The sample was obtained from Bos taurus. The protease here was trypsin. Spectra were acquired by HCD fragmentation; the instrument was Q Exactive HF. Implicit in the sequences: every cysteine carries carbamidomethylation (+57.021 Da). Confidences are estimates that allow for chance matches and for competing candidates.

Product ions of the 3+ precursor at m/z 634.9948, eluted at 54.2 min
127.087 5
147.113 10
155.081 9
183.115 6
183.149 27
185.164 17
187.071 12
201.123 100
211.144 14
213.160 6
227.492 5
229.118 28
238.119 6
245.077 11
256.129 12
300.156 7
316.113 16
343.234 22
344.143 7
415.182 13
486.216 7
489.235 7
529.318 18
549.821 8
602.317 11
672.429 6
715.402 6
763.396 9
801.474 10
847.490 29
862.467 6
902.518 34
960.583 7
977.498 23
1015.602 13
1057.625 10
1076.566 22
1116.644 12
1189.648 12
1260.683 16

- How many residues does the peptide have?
  The peptide is 17 residues long.

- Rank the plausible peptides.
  {"DLADEVALVDVMEDKLK": 0.99}

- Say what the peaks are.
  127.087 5 unassigned
147.113 10 y1
155.081 9 unassigned
183.115 6 unassigned
183.149 27 unassigned
185.164 17 internal LV-28
187.071 12 internal AD
201.123 100 a2
211.144 14 unassigned
213.160 6 internal LV
227.492 5 unassigned
229.118 28 b2
238.119 6 unassigned
245.077 11 internal DE
256.129 12 unassigned
300.156 7 b3
316.113 16 internal ADE
343.234 22 unassigned
344.143 7 internal DEV
415.182 13 b4
486.216 7 unassigned
489.235 7 unassigned
529.318 18 unassigned
549.821 8 unassigned
602.317 11 unassigned
672.429 6 unassigned
715.402 6 unassigned
763.396 9 y6
801.474 10 unassigned
847.490 29 unassigned
862.467 6 y7
902.518 34 unassigned
960.583 7 unassigned
977.498 23 y8
1015.602 13 unassigned
1057.625 10 unassigned
1076.566 22 y9
1116.644 12 unassigned
1189.648 12 y10
1260.683 16 y11
Probably co-isolated: GPTLTEILEGLK (2+), giving b2 = 155.081, b3 = 256.129, y6 = 672.429, y7 = 801.474, y8 = 902.518, y9 = 1015.602, y10 = 1116.644